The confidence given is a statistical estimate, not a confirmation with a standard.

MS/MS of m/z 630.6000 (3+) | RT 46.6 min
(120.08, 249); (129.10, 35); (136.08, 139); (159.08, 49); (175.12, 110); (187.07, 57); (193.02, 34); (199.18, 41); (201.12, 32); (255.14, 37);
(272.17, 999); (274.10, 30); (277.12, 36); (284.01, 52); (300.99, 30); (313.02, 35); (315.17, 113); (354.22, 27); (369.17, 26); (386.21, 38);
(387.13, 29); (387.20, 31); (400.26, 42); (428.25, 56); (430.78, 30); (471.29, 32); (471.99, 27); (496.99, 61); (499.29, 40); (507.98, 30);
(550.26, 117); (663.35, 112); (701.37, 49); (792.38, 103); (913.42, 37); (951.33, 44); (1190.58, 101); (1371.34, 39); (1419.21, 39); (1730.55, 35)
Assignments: 175.12 y1 +R, 272.17 y2 +P, 387.20 y3 +D, 550.26 y4 +Y, 663.35 y5 +I, 792.38 y6 +E, 187.07 b2 +DA, 274.10 b3 +S, 951.33 b9, 255.14 y2-NH3, 387.13 b4-H2O, 159.08 a2, 277.12 internal-FE, 120.08 Imm-F, 136.08 Imm-Y
Possible identities: {"DASMQDSDTFEIYDPR": "high"}
PTMs: none; Explained intensity: 66%; Bond coverage: 9 of 15; Protein: Spliceosome-associated protein CWC27 homolog (CWC27, Q6UX04); Position in protein: 435-450; Order taken from the database: D1-A2, M4-T9

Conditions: The origin of the sample is Homo sapiens. Proteolysis: trypsin. Fragmentation: HCD.